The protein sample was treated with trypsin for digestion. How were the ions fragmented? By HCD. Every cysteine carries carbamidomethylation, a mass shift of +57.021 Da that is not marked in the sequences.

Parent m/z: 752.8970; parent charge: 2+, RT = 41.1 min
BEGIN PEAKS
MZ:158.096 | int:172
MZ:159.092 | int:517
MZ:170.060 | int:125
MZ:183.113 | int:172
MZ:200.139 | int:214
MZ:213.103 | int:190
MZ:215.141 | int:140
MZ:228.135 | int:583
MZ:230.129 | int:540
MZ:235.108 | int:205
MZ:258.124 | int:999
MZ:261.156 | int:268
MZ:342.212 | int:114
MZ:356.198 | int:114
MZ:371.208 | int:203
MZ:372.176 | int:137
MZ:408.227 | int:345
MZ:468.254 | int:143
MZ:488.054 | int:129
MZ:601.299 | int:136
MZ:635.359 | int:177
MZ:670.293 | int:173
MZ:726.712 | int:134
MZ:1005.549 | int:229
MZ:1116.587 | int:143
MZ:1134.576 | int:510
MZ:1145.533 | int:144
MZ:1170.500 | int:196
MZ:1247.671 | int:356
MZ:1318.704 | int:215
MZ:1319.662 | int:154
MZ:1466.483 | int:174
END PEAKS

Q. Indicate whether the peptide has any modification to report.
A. The answer is no.

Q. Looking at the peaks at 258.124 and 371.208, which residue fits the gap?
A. The peaks are 113.084 apart, matching leucine or isoleucine (L/I) with residue mass 113.084.

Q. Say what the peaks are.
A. {"y_2 +NK": 261.16, "y_3 +F": 408.23, "y_5 +NI": 635.36, "y_8 +ELQ": 1005.55, "y_9 +E": 1134.58, "y_10 +I": 1247.67, "y_11 +A": 1318.70, "b_2 +WA": 258.12, "b_3 +I": 371.21, "y_9-H2O": 1116.59, "a_2": 230.13, "internal NI-CO": 200.14, "internal NI": 228.14, "internal IEE": 372.18, "W immonium": 159.09}

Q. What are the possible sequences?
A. WAIEELQNIFNK, firm, 99%